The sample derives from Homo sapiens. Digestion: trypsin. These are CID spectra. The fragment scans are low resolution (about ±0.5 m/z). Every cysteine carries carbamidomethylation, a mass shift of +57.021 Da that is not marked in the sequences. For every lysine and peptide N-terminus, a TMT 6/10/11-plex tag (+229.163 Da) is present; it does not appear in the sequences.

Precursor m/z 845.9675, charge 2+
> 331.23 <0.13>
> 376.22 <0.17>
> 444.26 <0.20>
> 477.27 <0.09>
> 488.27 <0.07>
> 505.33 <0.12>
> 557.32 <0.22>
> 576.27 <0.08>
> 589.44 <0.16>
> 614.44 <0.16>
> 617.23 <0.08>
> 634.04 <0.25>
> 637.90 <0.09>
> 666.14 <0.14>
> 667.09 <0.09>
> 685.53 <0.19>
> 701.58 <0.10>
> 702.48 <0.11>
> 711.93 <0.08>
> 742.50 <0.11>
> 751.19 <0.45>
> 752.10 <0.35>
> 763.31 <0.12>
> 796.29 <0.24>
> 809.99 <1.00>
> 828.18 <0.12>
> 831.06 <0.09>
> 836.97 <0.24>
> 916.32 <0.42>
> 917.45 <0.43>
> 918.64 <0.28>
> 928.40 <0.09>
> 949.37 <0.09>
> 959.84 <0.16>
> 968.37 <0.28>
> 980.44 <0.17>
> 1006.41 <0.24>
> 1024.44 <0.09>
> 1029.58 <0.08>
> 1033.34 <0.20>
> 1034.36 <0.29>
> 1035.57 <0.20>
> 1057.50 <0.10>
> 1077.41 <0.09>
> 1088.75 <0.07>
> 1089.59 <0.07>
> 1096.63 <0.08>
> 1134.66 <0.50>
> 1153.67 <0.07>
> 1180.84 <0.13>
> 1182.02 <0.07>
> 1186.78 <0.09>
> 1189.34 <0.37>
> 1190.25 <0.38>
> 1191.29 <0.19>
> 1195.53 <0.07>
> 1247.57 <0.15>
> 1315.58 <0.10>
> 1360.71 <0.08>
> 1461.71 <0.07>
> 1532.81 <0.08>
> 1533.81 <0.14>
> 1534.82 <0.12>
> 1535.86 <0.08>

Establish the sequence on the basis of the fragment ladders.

The precursor m/z of 845.9675 at charge 2+ translates to a neutral mass of 1689.920 Da.

Start at 19.018 (water plus a proton) and follow the y series from the C-terminus:
y1 376.22: +357.20 = K(+229.16)
y2 505.33: +129.11 = E
y4 763.31: +257.98 = a gap consistent with E + E
y? 949.37: +186.06 = possibly W, or A + D, or E + G, or S + V (order not shown)
y? 1006.41: +57.04 = G
y? 1077.41: +71.00 = A
y? 1134.66: +57.25 = G
y? 1247.57: +112.91 = L/I
y? 1360.71: +113.14 = L/I
Spacing between the final y ion and MH+: 330.22 = T with the terminal +229.16

From the N-terminus, the b series, with one proton (1.007) as its origin:
b1 331.23: +330.22 = T with the terminal +229.16
b2 444.26: +113.03 = L/I
b3 557.32: +113.06 = L/I
b4 614.44: +57.12 = G
b5 685.53: +71.09 = A
b6 742.50: +56.97 = G
b? 928.40: +185.90 = possibly W, or A + D, or E + G, or S + V (order not shown)
b? 1057.50: +129.10 = E
b? 1315.58: +258.08 = a gap consistent with E + E
Mass difference, last b ion to MH+ minus H2O: 357.34 = K(+229.16)

Across the two ladders, b 1057.50 to the complement of y 505.33: 129.10 = E

So far the sequence reads TLLGAG<185.90>EEEK, with masses in place of the unread parts. L stands for leucine or isoleucine, which have the same mass.

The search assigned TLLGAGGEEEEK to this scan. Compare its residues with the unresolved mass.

GE accounts for the 185.90 gap (calc. 186.064).
The peptide's calculated mass is 1689.919 Da.

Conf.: 99%
Peaks accounted for: 1134.66 = y9+, 1006.41 = y7+, 836.97 = p-H2O++, 557.32 = b3+, 444.26 = b2+, 685.53 = b5+, 376.22 = y1+, 614.44 = b4+, 1247.57 = y10+, 331.23 = b1+, 763.31 = y4+, 505.33 = y2+, 742.50 = b6+, 1057.50 = b9+, 1315.58 = b11+, 1077.41 = y8+, 928.40 = b8+, 949.37 = y6+, 1360.71 = y11+, 1029.58 = a9+, 617.23 = y3-NH3+, 488.27 = y2-NH3+